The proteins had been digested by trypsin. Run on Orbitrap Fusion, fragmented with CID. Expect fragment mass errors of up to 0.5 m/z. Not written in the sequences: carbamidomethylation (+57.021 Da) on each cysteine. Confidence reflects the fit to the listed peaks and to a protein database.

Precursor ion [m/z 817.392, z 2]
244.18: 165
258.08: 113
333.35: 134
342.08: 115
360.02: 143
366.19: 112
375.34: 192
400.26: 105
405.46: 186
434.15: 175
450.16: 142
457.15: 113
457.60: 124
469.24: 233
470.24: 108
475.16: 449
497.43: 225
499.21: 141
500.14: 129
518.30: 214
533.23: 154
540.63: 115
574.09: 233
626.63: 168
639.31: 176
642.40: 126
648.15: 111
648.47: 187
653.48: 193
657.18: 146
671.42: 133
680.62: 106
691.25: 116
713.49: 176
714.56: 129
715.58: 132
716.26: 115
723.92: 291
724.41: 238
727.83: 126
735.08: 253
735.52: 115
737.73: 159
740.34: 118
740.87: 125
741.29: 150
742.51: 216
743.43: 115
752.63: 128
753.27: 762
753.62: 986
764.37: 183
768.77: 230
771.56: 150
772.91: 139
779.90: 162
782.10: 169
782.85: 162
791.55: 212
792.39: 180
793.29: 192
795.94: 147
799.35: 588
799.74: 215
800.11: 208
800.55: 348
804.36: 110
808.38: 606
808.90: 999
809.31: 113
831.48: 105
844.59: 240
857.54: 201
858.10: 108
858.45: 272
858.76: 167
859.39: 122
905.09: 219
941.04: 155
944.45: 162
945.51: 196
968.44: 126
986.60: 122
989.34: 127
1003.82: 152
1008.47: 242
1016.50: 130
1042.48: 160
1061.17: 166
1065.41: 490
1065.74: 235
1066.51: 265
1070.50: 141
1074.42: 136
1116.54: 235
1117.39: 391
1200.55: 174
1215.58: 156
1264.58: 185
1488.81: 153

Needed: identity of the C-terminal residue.
Arginine, R.

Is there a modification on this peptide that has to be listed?
No, none.

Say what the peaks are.
| m/z | ion |
|---|---|
| 434.15 | y3 +CVR |
| 533.23 | y4 +V |
| 648.47 | y5 +D |
| 735.52 | y6 +S |
| 1008.47 | y9 +SEG |
| 1065.41 | y10 +G |
| 342.08 | b3 +VLE |
| 713.49 | b7 |
| 986.60 | b10 +EGS |
| 1200.55 | b12 +DV |
| 968.44 | b10-H2O |
| 808.38 | parent-H2O(2+) |

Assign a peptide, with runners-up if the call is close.
VLEQVGSEGSDVCVR (99%)

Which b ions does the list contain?
b3, b7, b10 and b12.

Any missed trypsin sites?
No site was missed.

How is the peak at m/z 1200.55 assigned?
Peak at m/z 1200.55, assigned b12: the first 12 residues (VLEQVGSEGSDV), charge 1+.